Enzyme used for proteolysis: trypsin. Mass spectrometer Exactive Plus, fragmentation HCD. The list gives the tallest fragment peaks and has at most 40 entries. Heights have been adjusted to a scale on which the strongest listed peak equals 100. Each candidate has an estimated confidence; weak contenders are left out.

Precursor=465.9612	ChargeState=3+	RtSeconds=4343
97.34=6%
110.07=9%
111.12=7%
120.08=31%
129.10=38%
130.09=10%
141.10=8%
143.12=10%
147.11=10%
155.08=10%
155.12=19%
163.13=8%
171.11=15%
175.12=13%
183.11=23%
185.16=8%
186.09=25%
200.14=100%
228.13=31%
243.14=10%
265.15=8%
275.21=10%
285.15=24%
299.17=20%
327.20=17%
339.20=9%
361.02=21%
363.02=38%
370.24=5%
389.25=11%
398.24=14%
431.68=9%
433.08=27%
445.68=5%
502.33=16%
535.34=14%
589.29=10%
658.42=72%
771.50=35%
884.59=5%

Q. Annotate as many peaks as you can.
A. 147.11 -> y1 +K | 275.21 -> y2 +K | 389.25 -> y3 +N | 502.33 -> y4 +L | 658.42 -> y6 +GV | 771.50 -> y7 +I | 884.59 -> y8 +L | 535.34 -> y10²⁺ +AN | 228.13 -> b2 +NL | 327.20 -> b3 +V | 398.24 -> b4 +A | 129.10 -> y1-H2O | 130.09 -> y1-NH3 | 200.14 -> a2 | 370.24 -> a4 | 143.12 -> int VA-CO | 171.11 -> int VA | 186.09 -> int AN | 243.14 -> int NK | 285.15 -> int VAN | 299.17 -> int ANL

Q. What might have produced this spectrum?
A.
1. NLVANLIGVLNKK (confidence 99%)